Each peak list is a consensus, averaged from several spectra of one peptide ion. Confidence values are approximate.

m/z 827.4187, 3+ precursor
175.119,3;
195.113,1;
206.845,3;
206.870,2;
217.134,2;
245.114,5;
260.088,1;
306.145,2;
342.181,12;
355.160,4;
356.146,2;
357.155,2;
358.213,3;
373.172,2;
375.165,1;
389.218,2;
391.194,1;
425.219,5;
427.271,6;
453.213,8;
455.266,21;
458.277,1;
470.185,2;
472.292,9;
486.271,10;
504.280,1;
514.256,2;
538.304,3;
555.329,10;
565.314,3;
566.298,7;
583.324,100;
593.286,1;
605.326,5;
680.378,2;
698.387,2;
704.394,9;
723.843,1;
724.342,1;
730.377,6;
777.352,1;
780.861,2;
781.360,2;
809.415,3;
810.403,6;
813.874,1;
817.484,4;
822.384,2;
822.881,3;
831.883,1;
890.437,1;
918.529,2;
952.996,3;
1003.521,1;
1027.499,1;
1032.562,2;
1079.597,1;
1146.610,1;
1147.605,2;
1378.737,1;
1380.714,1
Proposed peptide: STWVTPSAEAAAEVN[Deamidated]AHLTAPLSR [low, 60%]
Matched peaks: y1 (175.119), y4 (472.292), y22 2+ (1146.610), b3 (375.165), y3-NH3 (358.213), y4-NH3 (455.266), b3-H2O (357.155)

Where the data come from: Sample from Escherichia coli. Fragmentation used: HCD.